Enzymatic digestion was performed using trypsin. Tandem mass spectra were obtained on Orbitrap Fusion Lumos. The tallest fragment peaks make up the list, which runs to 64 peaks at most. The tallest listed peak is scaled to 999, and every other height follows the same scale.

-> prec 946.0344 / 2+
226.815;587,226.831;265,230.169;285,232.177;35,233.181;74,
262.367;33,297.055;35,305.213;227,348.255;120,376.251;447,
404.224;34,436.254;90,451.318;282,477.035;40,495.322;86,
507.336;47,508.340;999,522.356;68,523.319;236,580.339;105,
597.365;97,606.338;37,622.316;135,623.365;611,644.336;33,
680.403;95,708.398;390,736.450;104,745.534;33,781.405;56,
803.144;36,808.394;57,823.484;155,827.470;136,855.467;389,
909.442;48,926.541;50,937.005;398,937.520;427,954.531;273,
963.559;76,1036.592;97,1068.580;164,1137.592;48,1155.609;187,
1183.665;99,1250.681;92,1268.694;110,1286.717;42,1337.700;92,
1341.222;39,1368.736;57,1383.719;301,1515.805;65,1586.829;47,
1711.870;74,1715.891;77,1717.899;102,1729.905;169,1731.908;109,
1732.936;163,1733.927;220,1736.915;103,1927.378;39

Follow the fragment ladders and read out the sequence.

The neutral mass is 1890.054 Da for the 2+ precursor at m/z 946.0344.

y ladder, read from the C-terminal end, beginning with water plus a proton (19.018):
y1 451.318: +432.300 = K(+304.21)
y2 508.340: +57.022 = G
y3 623.365: +115.025 = maybe D
y4 736.450: +113.085 = L/I
y5 823.484: +87.034 = S
y6 937.520: +114.036 = N
y7 1036.592: +99.072 = V
y8 1183.665: +147.073 = F
y10 1368.736: +185.071 = a gap consistent with A + N, or G + Q
y11 1515.805: +147.069 = F
Last y -> MH+ (whole peptide): 375.26 = A with the terminal +304.21

b series, N-terminal end first, starting from the mass of a proton (1.007):
b1 376.251: +375.244 = A with the terminal +304.21
b2 523.319: +147.068 = F
b3 580.339: +57.020 = G
b4 708.398: +128.059 = Q
b5 855.467: +147.069 = F
b6 954.531: +99.064 = V
b7 1068.580: +114.049 = N
b8 1155.609: +87.029 = S
b9 1268.694: +113.085 = L/I
b10 1383.719: +115.025 = maybe D
From the end of the b ladder to the whole peptide (MH+, less water): 489.33 = a gap consistent with G + K(+304.21)

These steps get as far as (tmtpro)-AFGQFVNSL<gap 115.025>GK(tmtpro), leaving the gaps open. L = Leu or Ile.

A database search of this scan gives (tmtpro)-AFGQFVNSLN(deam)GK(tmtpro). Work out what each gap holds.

115.025 Da is N(deam), whose residues add up to 115.027.
Whole peptide: calculated 1890.050 Da, measured 1890.054.

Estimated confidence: firm
Fragment assignments:
y(1) 451.318
y(2) 508.340
y(3) 623.365
y(4) 736.450
y(5) 823.484
y(6) 937.520
y(7) 1036.592
y(8) 1183.665
y(10) 1368.736
y(11) 1515.805
b(1) 376.251
b(2) 523.319
b(3) 580.339
b(4) 708.398
b(5) 855.467
b(6) 954.531
b(7) 1068.580
b(8) 1155.609
b(9) 1268.694
b(10) 1383.719
y(3)-NH3 606.338
b(8)-H2O 1137.592
b(9)-H2O 1250.681
a(1) 348.255
a(2) 495.322
a(4) 680.403
a(5) 827.470
a(6) 926.541
cleaved tag 305.213